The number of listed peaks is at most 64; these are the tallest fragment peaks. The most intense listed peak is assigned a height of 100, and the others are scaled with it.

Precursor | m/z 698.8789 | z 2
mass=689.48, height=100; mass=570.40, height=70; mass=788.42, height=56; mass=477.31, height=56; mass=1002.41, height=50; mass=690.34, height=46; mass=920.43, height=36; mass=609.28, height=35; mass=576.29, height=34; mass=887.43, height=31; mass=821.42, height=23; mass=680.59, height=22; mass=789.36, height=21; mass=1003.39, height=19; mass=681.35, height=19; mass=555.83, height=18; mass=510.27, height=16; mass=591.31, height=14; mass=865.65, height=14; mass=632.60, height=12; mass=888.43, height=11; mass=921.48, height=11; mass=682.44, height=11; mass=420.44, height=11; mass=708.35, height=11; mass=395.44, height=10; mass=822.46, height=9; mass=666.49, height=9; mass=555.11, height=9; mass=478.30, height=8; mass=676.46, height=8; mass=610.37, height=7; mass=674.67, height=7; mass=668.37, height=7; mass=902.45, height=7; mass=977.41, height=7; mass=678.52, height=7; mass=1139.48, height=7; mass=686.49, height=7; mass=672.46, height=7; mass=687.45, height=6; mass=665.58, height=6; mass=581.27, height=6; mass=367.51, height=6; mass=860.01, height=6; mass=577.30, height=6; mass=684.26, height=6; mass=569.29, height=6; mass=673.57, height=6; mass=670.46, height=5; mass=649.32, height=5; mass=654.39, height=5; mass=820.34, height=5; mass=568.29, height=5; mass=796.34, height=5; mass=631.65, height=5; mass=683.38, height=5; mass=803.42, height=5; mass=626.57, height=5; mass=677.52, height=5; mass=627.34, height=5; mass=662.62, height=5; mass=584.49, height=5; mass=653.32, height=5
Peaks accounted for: 420.44 is y4; 477.31 is y5; 576.29 is y6; 689.48 is y7; 788.42 is y8; 887.43 is y9; 1002.41 is y10; 1139.48 is y11; 570.40 is y11^2; 670.46 is y13^2; 510.27 is b5; 609.28 is b6; 708.35 is b7; 821.42 is b8; 920.43 is b9; 977.41 is b10; 591.31 is b6-H2O; 803.42 is b8-H2O; 902.45 is b9-H2O; 581.27 is a6; 478.30 is y5+i; 577.30 is y6+i; 610.37 is b6+i; 789.36 is y8+i; 822.46 is b8+i; 888.43 is y9+i; 921.48 is b9+i; 1003.39 is y10+i
Match: GSIHDVVLVGGSTR (0.99)
Mods: none; Elemental formula: C59H101N19O20; Monoisotopic mass: 1395.7470 Da; Precursor error: -2.7 ppm; Matched intensity: 68%; Backbone bonds with an ion: 9 of 13; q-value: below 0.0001; Precursor neutral mass: 1395.743 Da; Residues the ladder does not order: S2-I3, G11-R14

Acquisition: Sample organism: Bemisia tabaci. Experimental condition: material: whole adult insects; medium: cotton seedlings. Digestion protease: trypsin. Which instrument? LTQ Orbitrap Velos. Fragment tolerance: 0.5 m/z.